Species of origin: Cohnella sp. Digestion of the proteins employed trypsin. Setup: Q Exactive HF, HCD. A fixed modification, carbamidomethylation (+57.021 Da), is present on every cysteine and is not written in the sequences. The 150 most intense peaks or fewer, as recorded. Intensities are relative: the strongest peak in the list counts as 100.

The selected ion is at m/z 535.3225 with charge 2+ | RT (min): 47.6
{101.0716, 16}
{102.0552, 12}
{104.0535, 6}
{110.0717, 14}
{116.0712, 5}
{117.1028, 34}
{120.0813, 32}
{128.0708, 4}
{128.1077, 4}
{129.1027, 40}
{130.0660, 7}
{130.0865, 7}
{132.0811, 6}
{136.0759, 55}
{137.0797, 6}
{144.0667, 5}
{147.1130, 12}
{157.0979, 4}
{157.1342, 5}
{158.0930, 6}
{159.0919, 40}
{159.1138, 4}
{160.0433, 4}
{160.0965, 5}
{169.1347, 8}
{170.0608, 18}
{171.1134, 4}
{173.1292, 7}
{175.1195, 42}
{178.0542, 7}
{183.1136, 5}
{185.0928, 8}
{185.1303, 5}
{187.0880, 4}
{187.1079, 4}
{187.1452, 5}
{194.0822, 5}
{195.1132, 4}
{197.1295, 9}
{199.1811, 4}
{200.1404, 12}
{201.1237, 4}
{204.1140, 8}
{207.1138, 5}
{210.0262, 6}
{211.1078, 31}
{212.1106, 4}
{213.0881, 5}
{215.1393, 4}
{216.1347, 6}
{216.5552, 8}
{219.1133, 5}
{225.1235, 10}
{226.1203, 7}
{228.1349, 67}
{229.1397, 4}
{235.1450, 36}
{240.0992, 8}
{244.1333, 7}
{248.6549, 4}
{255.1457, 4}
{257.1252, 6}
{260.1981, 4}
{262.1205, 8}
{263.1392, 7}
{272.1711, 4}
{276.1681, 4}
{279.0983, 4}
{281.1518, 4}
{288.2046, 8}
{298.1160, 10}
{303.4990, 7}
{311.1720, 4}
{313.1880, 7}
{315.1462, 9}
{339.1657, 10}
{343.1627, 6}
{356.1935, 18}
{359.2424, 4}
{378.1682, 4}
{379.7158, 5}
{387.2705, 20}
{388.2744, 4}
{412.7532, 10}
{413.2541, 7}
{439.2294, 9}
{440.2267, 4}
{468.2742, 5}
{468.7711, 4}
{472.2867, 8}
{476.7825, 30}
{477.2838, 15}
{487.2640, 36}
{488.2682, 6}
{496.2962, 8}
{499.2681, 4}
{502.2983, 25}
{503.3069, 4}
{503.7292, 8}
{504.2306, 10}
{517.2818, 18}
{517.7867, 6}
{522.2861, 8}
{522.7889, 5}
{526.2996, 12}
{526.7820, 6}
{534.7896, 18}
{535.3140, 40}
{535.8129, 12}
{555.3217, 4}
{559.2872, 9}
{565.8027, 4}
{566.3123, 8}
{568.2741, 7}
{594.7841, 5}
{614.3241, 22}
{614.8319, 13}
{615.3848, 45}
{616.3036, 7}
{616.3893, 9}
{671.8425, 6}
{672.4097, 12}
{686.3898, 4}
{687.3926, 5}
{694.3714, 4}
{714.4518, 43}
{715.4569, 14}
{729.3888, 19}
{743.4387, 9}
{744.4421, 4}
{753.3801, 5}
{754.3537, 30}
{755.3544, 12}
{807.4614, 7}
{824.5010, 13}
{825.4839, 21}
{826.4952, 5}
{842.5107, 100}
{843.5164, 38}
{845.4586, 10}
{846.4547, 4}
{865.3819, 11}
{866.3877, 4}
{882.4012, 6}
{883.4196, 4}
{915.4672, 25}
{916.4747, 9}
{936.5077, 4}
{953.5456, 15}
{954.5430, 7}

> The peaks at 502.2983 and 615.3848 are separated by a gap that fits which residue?
The spacing comes out at 113.0865. That corresponds to leucine or isoleucine (L/I), residue mass 113.0841.

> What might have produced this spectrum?
VQQVLDVIR 0.99

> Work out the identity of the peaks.
175.12 y_1, 288.20 y_2, 387.27 y_3, 502.30 y_4, 615.38 y_5, 714.45 y_6, 842.51 y_7, 228.13 b_2, 356.19 b_3, 158.09 y_1-NH3, 824.50 y_7-H2O, 825.48 y_7-NH3, 412.75 y_7-H2O²⁺, 953.55 y_8-NH3, 476.78 y_8-H2O²⁺, 211.11 b_2-NH3, 339.17 b_3-NH3, 200.14 a_2, 101.07 Q immonium, 212.11 b_2-NH3 isotope, 229.14 b_2 isotope, 388.27 y_3 isotope, 413.25 y_7-H2O²⁺ isotope, 477.28 y_8-H2O²⁺ isotope, 616.39 y_5 isotope, 715.46 y_6 isotope, 843.52 y_7 isotope, 954.54 y_8-NH3 isotope

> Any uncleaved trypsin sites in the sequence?
Zero.

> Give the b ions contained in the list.
b2 and b3.

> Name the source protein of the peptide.
Cyclic-di-AMP receptor (KB449_31200, A0ABT6TSG9, Cohnella hashimotonis), residues 53 to 61.